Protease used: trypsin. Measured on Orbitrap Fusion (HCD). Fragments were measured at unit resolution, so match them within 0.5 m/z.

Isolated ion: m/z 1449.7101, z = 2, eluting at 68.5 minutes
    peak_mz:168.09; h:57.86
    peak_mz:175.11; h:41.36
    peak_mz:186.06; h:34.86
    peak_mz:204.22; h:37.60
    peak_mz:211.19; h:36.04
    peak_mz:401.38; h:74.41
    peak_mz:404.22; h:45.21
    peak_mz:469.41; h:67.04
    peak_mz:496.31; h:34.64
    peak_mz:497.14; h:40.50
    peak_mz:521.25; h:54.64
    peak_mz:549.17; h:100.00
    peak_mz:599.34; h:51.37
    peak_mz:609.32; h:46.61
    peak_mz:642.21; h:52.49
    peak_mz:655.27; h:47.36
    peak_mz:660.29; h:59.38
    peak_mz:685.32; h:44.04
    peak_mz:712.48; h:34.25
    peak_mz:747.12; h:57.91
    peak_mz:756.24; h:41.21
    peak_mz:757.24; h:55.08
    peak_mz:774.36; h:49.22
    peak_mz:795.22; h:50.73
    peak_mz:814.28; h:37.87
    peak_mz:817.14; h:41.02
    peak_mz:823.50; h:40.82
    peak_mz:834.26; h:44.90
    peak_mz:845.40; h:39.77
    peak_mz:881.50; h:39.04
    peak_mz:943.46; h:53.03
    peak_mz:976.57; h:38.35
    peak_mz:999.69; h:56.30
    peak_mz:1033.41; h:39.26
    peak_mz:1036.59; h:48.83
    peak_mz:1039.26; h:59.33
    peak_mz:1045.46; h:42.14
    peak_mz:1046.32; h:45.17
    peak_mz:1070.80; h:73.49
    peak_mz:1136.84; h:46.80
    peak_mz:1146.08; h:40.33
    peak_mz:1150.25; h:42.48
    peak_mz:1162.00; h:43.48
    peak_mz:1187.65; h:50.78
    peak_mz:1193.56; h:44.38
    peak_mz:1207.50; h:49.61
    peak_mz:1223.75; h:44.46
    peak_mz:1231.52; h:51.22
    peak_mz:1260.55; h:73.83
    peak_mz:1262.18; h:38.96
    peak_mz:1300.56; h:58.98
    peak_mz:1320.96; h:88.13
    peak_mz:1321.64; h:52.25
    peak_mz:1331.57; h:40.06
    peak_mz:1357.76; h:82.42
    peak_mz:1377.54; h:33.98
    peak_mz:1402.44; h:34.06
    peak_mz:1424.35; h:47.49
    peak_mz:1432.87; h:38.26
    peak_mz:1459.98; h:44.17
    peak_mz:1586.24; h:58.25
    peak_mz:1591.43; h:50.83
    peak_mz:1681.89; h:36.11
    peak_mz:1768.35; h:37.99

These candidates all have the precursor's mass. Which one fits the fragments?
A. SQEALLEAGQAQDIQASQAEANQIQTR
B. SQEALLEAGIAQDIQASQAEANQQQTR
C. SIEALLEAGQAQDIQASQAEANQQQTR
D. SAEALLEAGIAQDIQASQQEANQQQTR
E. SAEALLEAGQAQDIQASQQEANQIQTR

The peptide is SIEALLEAGQAQDIQASQAEANQQQTR (C). Matched b and y ion counts: 3 for A, 11 for B, 15 for C, 5 for D and 2 for E.

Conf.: near certain, 99%
Peaks accounted for: 175.11 y1; 404.22 y3; 660.29 y5; 774.36 y6; 845.40 y7; 1045.46 y9; 1260.55 y11; 1331.57 y12; 1036.59 y19 2+; 1136.84 y21 2+; 401.38 b4; 756.24 b7; 496.31 b5-H2O; 609.32 b6-H2O; 1193.56 b12-H2O or y22 2+